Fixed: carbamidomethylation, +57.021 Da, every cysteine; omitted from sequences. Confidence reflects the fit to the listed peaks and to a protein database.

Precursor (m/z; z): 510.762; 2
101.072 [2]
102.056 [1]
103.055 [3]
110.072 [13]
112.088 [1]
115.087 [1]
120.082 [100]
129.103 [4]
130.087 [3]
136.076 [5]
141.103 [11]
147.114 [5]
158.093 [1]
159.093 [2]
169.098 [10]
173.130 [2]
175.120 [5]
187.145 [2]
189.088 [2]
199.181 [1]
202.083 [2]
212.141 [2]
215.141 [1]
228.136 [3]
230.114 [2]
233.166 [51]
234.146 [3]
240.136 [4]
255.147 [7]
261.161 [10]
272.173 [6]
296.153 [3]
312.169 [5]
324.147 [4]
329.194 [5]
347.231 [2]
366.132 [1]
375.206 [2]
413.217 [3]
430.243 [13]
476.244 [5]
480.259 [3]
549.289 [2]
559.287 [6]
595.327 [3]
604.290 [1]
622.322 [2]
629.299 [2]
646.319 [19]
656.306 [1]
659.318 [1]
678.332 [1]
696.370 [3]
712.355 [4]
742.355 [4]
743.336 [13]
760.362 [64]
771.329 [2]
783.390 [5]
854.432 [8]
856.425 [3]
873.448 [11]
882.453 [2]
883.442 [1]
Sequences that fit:
- FLNSETGPR - 0.99
Chemical formula: C44H69N13O15
Theoretical neutral mass: 1019.5036 Da
Share of listed intensity explained: 72%
Bond coverage: 8 of 8
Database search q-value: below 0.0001
Taxon: Candida albicans
Neutral mass: 1019.509 Da
Assigned peaks: immonium E at 102.056; immonium R-17 at 112.088; immonium F at 120.082; y1-17 at 158.093; y1 at 175.120; internal NS at 202.083; internal LN at 228.136; a2 at 233.166; y2-17 at 255.147; b2 at 261.161; y2 at 272.173; y3-17 at 312.169; y3 at 329.194; b3 at 375.206; y4-17 at 413.217; y4 at 430.243; y5 at 559.287; y6 at 646.319; y7-18 at 742.355; y7-17 at 743.336; y7 at 760.362; y8-17 at 856.425; y8 at 873.448

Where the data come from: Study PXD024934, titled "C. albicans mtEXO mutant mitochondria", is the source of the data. The biological material was derived from Candida albicans. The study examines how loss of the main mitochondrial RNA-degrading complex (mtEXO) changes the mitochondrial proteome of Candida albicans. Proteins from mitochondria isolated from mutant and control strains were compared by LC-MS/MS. Sample details: material: isolated mitochondria; extract: FASP trypsin digest. Proteolytic enzyme: trypsin. Spectra were recorded on LTQ Orbitrap Elite using HCD fragmentation.